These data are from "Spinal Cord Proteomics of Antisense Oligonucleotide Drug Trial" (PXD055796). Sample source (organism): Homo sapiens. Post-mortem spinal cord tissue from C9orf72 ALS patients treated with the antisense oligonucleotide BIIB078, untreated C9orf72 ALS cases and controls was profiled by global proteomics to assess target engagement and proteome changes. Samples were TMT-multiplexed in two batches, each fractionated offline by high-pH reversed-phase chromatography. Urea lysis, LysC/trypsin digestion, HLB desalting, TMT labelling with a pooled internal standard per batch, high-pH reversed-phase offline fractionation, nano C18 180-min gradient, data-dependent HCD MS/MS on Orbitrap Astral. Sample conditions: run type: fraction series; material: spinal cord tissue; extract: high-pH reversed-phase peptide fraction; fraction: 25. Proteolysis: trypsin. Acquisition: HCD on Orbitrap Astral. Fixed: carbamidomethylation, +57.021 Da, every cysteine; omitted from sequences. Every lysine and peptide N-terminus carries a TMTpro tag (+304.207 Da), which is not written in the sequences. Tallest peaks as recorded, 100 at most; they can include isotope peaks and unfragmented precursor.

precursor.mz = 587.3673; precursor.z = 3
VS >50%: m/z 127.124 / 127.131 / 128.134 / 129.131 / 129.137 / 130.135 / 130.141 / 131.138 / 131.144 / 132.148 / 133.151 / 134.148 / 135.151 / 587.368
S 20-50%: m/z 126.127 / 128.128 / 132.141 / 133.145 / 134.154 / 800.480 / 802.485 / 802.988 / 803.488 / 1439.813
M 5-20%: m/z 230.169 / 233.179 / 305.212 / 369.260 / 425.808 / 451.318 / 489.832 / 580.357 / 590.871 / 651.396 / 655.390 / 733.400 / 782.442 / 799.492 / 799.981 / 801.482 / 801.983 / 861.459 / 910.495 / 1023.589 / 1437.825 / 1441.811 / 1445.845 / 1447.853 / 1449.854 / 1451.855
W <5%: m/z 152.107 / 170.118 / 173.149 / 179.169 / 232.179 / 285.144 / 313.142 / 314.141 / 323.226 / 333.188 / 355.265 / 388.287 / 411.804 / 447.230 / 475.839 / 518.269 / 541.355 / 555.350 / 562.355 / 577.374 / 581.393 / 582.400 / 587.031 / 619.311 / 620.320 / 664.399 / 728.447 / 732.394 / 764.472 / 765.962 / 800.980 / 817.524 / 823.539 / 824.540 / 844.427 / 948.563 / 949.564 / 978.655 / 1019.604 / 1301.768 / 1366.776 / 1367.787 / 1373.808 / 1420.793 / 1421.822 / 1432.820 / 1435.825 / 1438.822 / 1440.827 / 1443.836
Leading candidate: KLQMAEK
Chance of being right: 0.99
Elemental formula: C60[13C]21H141N13[15N]6O20S | Precursor error: -2.7 ppm | Backbone bonds with an ion: 6 of 6 | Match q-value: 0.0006 | Species: Homo sapiens | Observed mass: 1759.080 Da
Interpreted peaks:
mz,ion
451.318,y1
580.357,y2
651.396,y3
782.442,y4
910.495,y5
1023.589,y6
369.260,b1 2+
425.808,b2 2+
978.655,b3
489.832,b3 2+
555.350,b4 2+
590.871,b5 2+
655.390,b6 2+
562.355,y2-H2O
587.368,parent 3+
305.212,whole tag
126.127,reporter ion
127.124,reporter ion
127.131,reporter ion
128.128,reporter ion
128.134,reporter ion
129.131,reporter ion
129.137,reporter ion
130.135,reporter ion
130.141,reporter ion
131.138,reporter ion
131.144,reporter ion
132.141,reporter ion
132.148,reporter ion
133.145,reporter ion
133.151,reporter ion
134.148,reporter ion
134.154,reporter ion
135.151,reporter ion